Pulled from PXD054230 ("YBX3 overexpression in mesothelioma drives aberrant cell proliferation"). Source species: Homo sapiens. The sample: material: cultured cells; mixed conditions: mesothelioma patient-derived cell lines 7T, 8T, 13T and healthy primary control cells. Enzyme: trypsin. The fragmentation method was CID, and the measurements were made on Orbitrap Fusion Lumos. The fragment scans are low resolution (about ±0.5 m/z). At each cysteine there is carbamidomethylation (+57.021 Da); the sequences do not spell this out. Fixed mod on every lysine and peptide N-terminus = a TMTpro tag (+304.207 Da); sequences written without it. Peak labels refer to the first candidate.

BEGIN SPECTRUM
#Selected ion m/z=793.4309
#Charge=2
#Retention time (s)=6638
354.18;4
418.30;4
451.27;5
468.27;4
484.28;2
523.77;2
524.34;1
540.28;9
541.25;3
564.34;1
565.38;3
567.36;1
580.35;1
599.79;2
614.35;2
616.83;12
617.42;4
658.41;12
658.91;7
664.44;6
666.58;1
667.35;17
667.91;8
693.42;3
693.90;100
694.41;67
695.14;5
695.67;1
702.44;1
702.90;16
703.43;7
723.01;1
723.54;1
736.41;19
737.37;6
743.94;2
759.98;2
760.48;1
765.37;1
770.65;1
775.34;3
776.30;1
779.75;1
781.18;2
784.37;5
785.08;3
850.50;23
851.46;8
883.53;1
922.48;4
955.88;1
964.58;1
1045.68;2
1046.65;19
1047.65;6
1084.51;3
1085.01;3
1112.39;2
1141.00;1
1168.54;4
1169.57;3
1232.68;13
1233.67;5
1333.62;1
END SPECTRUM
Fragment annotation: y(3) 354.18; y(4) 540.28; y(6) 736.41; y(8) 922.48; y(10) 1168.54; b(1) 418.30; b(2) 565.38; b(3) 664.44; b(5) 850.50; b(7) 1046.65; b(8) 1232.68; b(4)-H2O 703.43; a(4) 693.42; precursor-H2O²⁺ 784.37; y(4) iso1 541.25; y(6) iso1 737.37; b(5) iso1 851.46; b(7) iso1 1047.65; y(10) iso1 1169.57; b(8) iso1 1233.67
Candidate sequences:
1. LFVGEPVWTAY, 99%
Molecular formula: C72[13C]7H113N13[15N]2O19; Cleavages seen: 6 of 10; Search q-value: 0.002; Protein's organism: Homo sapiens; Cleavage: one end was not made by the enzyme; Stretches of unproven order: G4-E5, P6-V7, T9-Y11